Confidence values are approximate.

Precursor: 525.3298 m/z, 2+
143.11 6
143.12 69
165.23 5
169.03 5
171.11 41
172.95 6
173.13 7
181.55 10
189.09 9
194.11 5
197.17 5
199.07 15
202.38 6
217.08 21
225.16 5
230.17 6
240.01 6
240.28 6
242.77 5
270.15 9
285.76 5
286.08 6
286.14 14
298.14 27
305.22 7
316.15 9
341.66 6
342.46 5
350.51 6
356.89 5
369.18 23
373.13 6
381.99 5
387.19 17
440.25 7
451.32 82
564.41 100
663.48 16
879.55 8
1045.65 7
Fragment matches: y1 +K[TMTpro] = 451.32, y2 +L = 564.41, y3 +V = 663.48, y5 +DT = 879.55, b2 +AV = 171.11, b3 +D = 286.14, b4 +T = 387.19, b4-H2O = 369.18, a2 = 143.12, int. DT-CO = 189.09, int. DT-H2O = 199.07, int. DT = 217.08, int. VDT-H2O = 298.14, int. VDT = 316.15, tag ion = 305.22
Sequence: AVDTVLK[TMTpro]
Est. probability: 95%
PTMs: a TMTpro tag on K7; Theoretical neutral mass: 1048.6453 Da; Mass error: -0.2 ppm; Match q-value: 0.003; Taxon: Mus musculus; Observed mass: 1048.645 Da

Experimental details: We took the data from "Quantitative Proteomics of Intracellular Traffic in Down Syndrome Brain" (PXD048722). The sample was obtained from Mus musculus. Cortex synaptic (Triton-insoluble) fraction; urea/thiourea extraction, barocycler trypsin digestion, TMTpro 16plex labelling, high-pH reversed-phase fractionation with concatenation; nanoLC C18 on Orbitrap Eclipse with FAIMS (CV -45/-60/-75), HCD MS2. Sample conditions: strain: Ts65Dn x B6C3F1 offspring; material: cerebral cortex synaptic fraction; extract: Triton-insoluble synaptic fraction. Proteolytic enzyme: trypsin.